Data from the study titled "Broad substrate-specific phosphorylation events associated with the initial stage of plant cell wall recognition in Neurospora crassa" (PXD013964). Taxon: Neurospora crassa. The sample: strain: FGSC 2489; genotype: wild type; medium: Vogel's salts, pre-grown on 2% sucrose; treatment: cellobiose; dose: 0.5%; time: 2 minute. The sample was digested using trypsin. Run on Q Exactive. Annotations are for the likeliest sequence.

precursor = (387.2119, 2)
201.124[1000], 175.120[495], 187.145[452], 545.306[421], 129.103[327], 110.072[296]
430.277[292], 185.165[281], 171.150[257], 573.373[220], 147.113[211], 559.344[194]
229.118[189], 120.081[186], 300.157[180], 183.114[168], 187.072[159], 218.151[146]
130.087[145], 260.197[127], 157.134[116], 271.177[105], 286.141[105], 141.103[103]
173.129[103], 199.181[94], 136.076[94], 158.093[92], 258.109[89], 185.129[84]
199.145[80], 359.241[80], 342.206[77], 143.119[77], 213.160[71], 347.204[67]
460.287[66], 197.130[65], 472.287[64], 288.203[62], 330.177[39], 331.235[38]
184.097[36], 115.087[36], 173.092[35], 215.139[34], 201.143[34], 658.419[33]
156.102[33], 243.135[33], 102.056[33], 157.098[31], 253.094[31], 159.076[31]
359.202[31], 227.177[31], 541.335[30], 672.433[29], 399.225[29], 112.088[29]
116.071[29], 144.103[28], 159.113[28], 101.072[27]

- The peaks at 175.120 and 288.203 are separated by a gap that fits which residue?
  Measured gap 113.083 versus residue mass 113.084: a match to leucine or isoleucine (L/I).

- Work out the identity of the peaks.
  175.120 y1, 288.203 y2, 359.241 y3, 430.277 y4, 545.306 y5, 229.118 b2, 158.093 y1-NH3, 271.177 y2-NH3, 201.124 a2, 258.109 int. DAA, 300.157 int. LDA, 112.088 immonium R-NH3

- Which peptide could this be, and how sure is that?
  DLDAALR
Match confidence: 99%

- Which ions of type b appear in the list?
  b2.

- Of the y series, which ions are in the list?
  y1, y2, y3, y4 and y5.

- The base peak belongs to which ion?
  The annotation at m/z 201.124 is a2, which stands for the first 2 residues (DL), charge 1+, minus CO.